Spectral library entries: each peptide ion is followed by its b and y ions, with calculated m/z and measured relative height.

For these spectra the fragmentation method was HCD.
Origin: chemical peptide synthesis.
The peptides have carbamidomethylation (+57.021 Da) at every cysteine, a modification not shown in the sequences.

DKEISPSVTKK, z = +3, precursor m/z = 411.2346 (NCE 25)
147.113 | 13 y1; 238.166 | 4 y4²⁺; 244.129 | 11 b2; 275.208 | 6 y2; 287.148 | 13 b5²⁺; 330.208 | 100 y6²⁺; 335.674 | 12 b6²⁺; 373.172 | 11 b3; 373.724 | 13 y7²⁺; 376.255 | 32 y3;
379.190 | 4 b7²⁺; 430.266 | 5 y8²⁺; 475.324 | 30 y4; 486.256 | 18 b4; 494.787 | 8 y9²⁺; 558.835 | 2 y10²⁺; 562.356 | 50 y5; 573.288 | 40 b5; 659.409 | 60 y6; 746.441 | 9 y7;
757.373 | 10 b7

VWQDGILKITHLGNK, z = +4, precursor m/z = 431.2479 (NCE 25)
147.113 | 5 y1; 284.664 | 5 y5²⁺; 286.155 | 29 b2; 318.177 | 12 y3; 335.188 | 5 y6²⁺; 341.882 | 5 y9³⁺; 391.730 | 10 y7²⁺; 398.584 | 12 y11³⁺; 431.243 | 76 b11³⁺; 436.926 | 19 y12³⁺;
455.777 | 17 y8²⁺; 479.612 | 64 y13³⁺; 512.319 | 31 y9²⁺; 541.639 | 100 y14³⁺; 568.320 | 10 y5; 568.861 | 2 y10²⁺; 586.262 | 2 b5; 597.372 | 31 y11²⁺; 646.362 | 12 b11²⁺; 654.885 | 69 y12²⁺;
669.368 | 14 y6; 718.915 | 29 y13²⁺; 782.452 | 14 y7; 910.547 | 5 y8

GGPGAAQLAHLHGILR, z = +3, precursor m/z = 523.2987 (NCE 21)
212.103 | 4 b3; 269.124 | 12 b4; 340.162 | 32 b5; 411.199 | 12 b6; 423.259 | 8 y7²⁺; 458.777 | 12 y8²⁺; 515.319 | 12 y9²⁺; 579.349 | 28 y10²⁺; 614.867 | 100 y11²⁺; 650.386 | 32 y12²⁺;
678.897 | 48 y13²⁺; 727.423 | 12 y14²⁺

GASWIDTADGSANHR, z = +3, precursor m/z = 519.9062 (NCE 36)
129.066 | 26 b2; 175.119 | 26 y1; 216.098 | 11 b3; 249.133 | 3 y4²⁺; 292.649 | 5 y5²⁺; 312.178 | 9 y2; 321.159 | 14 y6²⁺; 378.673 | 13 y7²⁺; 402.177 | 3 b4; 414.191 | 15 y8²⁺;
426.221 | 20 y3; 464.715 | 18 y9²⁺; 497.258 | 24 y4; 522.229 | 20 y10²⁺; 578.771 | 13 y11²⁺; 584.290 | 20 y5; 641.311 | 100 y6; 671.810 | 1 y12²⁺; 756.338 | 79 y7; 827.375 | 45 y8;
928.423 | 30 y9; 1043.450 | 38 y10; 1156.534 | 8 y11

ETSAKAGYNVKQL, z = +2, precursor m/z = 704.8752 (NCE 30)
132.102 | 5 y1; 231.098 | 16 b2; 260.160 | 78 y2; 318.130 | 12 b3; 388.255 | 61 y3; 389.167 | 13 b4; 461.717 | 4 b9²⁺; 487.324 | 7 y4; 510.795 | 4 y9²⁺; 517.262 | 12 b5;
546.314 | 7 y10²⁺; 575.299 | 6 b11²⁺; 588.299 | 34 b6; 589.830 | 19 y11²⁺; 601.367 | 8 y5; 639.328 | 100 b12²⁺; 640.354 | 24 y12²⁺; 645.320 | 11 b7; 764.430 | 4 y6; 808.384 | 15 b8;
821.452 | 18 y7; 892.489 | 31 y8; 922.427 | 23 b9; 1020.584 | 20 y9; 1021.495 | 75 b10; 1091.621 | 9 y10; 1149.590 | 66 b11; 1178.653 | 10 y11

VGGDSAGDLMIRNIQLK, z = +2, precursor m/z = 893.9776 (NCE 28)
147.113 | 23 y1; 260.197 | 45 y2; 329.146 | 12 b4; 388.255 | 24 y3; 416.178 | 5 b5; 487.215 | 6 b6; 501.340 | 4 y4; 564.850 | 5 y9²⁺; 615.382 | 7 y5; 643.812 | 5 b13²⁺;
659.263 | 35 b8; 700.354 | 21 b14²⁺; 729.909 | 100 y13²⁺; 764.383 | 32 b15²⁺; 771.484 | 18 y6; 772.347 | 7 b9; 787.422 | 7 y14²⁺; 815.933 | 26 y15²⁺; 820.925 | 35 b16²⁺; 844.443 | 33 y16²⁺;
903.388 | 7 b10; 1015.608 | 21 y8; 1128.692 | 48 y9; 1172.573 | 7 b12; 1286.616 | 5 b13; 1300.741 | 28 y11; 1399.700 | 24 b14; 1527.758 | 27 b15

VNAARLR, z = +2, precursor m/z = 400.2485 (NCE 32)
175.119 | 100 y1; 214.119 | 41 b2; 258.174 | 5 y4²⁺; 285.156 | 12 b3; 288.203 | 18 y2; 293.693 | 16 y5²⁺; 350.714 | 60 y6²⁺; 356.193 | 29 b4; 444.304 | 4 y3; 512.294 | 25 b5;
515.341 | 11 y4; 586.378 | 27 y5; 625.378 | 14 b6; 700.421 | 40 y6